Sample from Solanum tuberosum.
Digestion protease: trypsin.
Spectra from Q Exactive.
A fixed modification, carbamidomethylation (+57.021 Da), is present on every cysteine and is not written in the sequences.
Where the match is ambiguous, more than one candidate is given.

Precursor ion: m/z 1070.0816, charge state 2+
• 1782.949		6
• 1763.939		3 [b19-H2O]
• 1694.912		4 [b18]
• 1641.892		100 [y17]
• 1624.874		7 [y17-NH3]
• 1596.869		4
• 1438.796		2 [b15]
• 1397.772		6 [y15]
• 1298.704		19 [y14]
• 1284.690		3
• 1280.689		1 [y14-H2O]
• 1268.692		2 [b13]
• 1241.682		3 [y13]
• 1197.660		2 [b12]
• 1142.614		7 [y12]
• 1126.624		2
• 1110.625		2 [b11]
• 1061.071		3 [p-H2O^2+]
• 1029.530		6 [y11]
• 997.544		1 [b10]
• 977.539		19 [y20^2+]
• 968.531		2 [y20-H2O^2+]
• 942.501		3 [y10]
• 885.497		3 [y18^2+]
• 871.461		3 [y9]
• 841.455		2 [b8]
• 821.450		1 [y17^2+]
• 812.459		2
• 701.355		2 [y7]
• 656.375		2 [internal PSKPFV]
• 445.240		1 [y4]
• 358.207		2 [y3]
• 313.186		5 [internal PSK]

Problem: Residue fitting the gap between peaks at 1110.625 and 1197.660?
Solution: The two peaks differ by 87.035; this matches serine (S), residue mass 87.032.

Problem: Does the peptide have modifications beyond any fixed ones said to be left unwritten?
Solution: No reportable modification.

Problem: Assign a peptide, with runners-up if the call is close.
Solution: {"GQPSKPFVGVLSAGINAASPNK": "99%"}